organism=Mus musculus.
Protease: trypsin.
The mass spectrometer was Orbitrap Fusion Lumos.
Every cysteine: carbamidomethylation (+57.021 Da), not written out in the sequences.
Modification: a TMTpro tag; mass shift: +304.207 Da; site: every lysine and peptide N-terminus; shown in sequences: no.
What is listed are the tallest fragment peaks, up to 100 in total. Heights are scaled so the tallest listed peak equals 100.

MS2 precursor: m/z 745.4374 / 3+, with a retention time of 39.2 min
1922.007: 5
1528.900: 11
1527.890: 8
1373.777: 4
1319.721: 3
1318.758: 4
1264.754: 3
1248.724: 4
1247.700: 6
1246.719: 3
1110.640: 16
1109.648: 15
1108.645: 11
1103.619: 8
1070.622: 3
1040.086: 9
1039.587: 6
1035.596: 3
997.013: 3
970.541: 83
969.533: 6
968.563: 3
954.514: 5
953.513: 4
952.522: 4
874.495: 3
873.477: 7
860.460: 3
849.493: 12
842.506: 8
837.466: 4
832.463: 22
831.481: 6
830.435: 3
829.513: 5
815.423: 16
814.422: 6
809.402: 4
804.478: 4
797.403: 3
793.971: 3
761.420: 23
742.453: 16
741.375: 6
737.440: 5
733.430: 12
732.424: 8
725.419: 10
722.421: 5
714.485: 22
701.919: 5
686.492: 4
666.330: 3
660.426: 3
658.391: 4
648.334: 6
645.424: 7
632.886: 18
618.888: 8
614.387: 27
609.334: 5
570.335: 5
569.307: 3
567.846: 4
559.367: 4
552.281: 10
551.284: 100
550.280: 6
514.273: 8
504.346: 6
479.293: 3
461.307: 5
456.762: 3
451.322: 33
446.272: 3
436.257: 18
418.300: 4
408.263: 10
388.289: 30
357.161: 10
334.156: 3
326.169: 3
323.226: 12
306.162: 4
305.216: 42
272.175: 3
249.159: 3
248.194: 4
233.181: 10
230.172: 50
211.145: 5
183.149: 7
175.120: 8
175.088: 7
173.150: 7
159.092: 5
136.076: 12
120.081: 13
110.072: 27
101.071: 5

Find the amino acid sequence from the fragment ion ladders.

For the precursor at m/z 745.4374 in charge state 3+, the neutral mass is 2233.290 Da.

y ladder from the C-terminus, baseline water + proton = 19.018:
y1 451.322: +432.304 = K(+304.21)
y2 614.387: +163.065 = Y
y3 742.453: +128.066 = Q
y4 873.477: +131.024 = M
y5 970.541: +97.064 = P
From the last y ion to the intact peptide (MH+): 1263.76 = an unassigned stretch

We read the b series from the N-terminus, starting from a proton (1.007):
b1 436.257: +435.250 = M with the terminal +304.21
b2 551.284: +115.027 = D
b3 648.334: +97.050 = P
b4 761.420: +113.086 = L/I
b5 832.463: +71.043 = A
b6 1264.754: +432.291 = K(+304.21)

Answer: the peptide is MDPLAKPMQYK, with calculated mass 2233.278 Da. Telling L from I takes more than these masses.

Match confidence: high
Matched peaks: 101.071: immonium Q; 136.076: immonium Y; 183.149: internal PL-28; 211.145: internal PL; 305.216: cleaved tag; 326.169: internal DPL; 357.161: internal PMQ; 408.263: a1; 436.257: b1; 451.322: y1; 504.346: internal AK; 551.284: b2; 614.387: y2; 632.886: b6^2+; 648.334: b3; 701.919: y6^2+; 714.485: internal PLAK; 725.419: y3-17; 733.430: a4; 737.440: y7^2+; 742.453: y3; 761.420: b4; 793.971: y8^2+; 832.463: b5; 842.506: y9^2+; 873.477: y4; 953.513: y5-17; 970.541: y5; 1264.754: b6